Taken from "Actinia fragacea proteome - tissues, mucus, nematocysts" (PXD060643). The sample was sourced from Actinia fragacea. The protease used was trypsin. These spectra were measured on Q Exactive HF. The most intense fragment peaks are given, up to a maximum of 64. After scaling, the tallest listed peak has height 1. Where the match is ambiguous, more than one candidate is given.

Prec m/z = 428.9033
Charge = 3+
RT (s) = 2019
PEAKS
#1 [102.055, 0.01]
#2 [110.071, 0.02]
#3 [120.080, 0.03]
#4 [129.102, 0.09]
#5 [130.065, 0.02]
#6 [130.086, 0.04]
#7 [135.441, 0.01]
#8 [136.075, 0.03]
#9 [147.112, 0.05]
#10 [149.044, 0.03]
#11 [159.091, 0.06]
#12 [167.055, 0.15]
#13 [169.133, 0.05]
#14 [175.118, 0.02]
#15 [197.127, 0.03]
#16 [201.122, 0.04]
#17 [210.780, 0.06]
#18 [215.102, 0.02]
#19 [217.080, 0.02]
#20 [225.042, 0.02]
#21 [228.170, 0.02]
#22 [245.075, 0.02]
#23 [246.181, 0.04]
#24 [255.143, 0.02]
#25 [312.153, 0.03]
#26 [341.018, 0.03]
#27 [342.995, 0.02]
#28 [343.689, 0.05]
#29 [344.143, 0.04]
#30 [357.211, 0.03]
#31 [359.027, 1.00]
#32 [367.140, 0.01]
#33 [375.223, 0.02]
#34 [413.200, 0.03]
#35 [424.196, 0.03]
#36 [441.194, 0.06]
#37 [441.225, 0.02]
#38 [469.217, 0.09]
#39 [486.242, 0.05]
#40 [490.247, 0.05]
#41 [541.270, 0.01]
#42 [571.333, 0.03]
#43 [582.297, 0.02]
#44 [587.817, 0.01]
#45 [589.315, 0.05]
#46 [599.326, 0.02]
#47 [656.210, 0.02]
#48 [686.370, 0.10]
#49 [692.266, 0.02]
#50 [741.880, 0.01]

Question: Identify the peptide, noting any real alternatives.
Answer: KWGNIPVDEVK - 99%

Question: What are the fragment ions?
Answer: 102.055 -> imm(E) | 129.102 -> y1-18 | 130.086 -> y1-17 | 147.112 -> y1 | 159.091 -> imm(W) | 228.170 -> y2-18 | 246.181 -> y2 | 312.153 -> int PVD | 343.689 -> y6^2 | 344.143 -> int VDE | 357.211 -> y3-18 | 375.223 -> y3 | 441.194 -> int PVDE | 469.217 -> b4-17 | 486.242 -> b4 | 490.247 -> y4 | 571.333 -> a5 | 582.297 -> b5-17 | 589.315 -> y5 | 599.326 -> b5 | 686.370 -> y6

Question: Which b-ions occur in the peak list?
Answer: b4 and b5.

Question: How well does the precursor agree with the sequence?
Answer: That is an error of +0.5 ppm, since the calculated m/z is 428.9031.

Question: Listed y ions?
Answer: y1, y2, y3, y4, y5 and y6.